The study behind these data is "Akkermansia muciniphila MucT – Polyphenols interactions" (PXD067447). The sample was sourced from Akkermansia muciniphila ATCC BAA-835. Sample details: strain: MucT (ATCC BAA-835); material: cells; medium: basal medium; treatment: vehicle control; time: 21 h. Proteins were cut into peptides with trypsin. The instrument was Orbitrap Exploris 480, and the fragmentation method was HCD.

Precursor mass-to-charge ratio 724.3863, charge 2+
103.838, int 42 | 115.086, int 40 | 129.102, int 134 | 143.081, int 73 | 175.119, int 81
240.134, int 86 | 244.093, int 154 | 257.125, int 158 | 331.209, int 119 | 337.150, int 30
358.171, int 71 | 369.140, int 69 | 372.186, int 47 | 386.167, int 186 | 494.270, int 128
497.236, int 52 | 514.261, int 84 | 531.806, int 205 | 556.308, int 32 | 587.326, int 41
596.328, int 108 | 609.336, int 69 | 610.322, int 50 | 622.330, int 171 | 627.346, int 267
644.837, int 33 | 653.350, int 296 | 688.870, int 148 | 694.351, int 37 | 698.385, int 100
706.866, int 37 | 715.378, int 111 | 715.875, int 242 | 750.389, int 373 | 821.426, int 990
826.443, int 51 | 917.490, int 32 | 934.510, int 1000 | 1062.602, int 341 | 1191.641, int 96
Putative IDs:
  AANEKLAQQYGVR	0.99
PTMs: none
Chemical formula: C62H102N20O20
Calculated monoisotopic mass: 1446.7579 Da
Mass error: +0.1 ppm
Bond coverage: 11 of 12
From protein: Thioredoxin domain (Amuc_0147, B2ULU7)
Position in protein: 94-106
Protein's organism: Akkermansia muciniphila
Observed mass: 1446.758 Da
Order not shown by the fragments: G11-V12
Fragment matches: y8 = 934.510 | y7 = 821.426 | y6 = 750.389 | y9 = 1062.602 | y11^2 = 653.350 | b6 = 627.346 | precursor-NH3^2 = 715.875 | y9^2 = 531.806 | b4 = 386.167 | y5 = 622.330 | b3 = 257.125 | int. NE = 244.093 | y12^2 = 688.870 | y4 = 494.270 | y3 = 331.209 | precursor-H2O^2 = 715.378 | y10^2 = 596.328 | b7 = 698.385 | y10 = 1191.641 | b5 = 514.261 | y1 = 175.119 | b2 = 143.081 | a4 = 358.171 | b4-NH3 = 369.140 | b6-H2O = 609.336 | b5-NH3 = 497.236 | b8 = 826.443 | b6-NH3 = 610.322 | int. NEK = 372.186 | y10-H2O^2 = 587.326 | a2 = 115.086 | y11-NH3^2 = 644.837 | y8-NH3 = 917.490